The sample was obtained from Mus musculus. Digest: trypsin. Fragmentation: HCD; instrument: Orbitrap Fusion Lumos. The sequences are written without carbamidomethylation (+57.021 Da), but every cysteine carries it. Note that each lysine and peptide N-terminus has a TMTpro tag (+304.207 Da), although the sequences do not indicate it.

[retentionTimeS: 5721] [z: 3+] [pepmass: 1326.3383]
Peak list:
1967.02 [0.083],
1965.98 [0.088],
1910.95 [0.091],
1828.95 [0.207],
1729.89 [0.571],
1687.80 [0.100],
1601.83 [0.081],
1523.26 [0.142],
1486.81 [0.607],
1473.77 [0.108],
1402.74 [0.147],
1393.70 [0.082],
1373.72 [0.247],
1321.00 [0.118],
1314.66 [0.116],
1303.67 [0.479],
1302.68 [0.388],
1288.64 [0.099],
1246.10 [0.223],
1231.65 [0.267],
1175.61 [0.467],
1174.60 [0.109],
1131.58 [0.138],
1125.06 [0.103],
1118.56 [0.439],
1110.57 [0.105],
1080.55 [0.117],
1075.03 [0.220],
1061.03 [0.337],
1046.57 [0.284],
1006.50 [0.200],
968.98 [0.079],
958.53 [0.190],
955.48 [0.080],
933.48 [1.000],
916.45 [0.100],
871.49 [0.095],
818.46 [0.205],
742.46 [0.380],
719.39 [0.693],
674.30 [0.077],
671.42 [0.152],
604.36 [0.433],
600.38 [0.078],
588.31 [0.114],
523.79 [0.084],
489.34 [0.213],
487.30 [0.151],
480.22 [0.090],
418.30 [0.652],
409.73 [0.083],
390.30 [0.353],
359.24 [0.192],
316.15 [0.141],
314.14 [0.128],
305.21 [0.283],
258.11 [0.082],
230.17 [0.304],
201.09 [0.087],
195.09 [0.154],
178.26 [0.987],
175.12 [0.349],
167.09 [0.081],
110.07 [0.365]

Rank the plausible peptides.
LADDVDLEQVANETHGHVGADLAALCSEAALQAIR
Certainty: 0.99

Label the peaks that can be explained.
175.12 is y1; 359.24 is y3; 487.30 is y4; 600.38 is y5; 671.42 is y6; 742.46 is y7; 871.49 is y8; 958.53 is y9; 1118.56 is y10; 1231.65 is y11; 1302.68 is y12; 1373.72 is y13; 1486.81 is y14; 1601.83 is y15; 1729.89 is y17; 1828.95 is y18; 1080.55 is y21(2+); 418.30 is b1; 489.34 is b2; 604.36 is b3; 719.39 is b4; 818.46 is b5; 933.48 is b6; 1046.57 is b7; 1175.61 is b8; 1303.67 is b9; 1402.74 is b10; 1473.77 is b11; 1006.50 is b16(2+); 1075.03 is b17(2+); 1246.10 is b21(2+); 968.98 is b15-H2O(2+); 390.30 is a1; 167.09 is internal-HG-CO; 195.09 is internal-HG; 201.09 is internal-EA; 258.11 is internal-EQ; 110.07 is imm(H); 305.21 is whole tag

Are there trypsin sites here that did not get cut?
None present.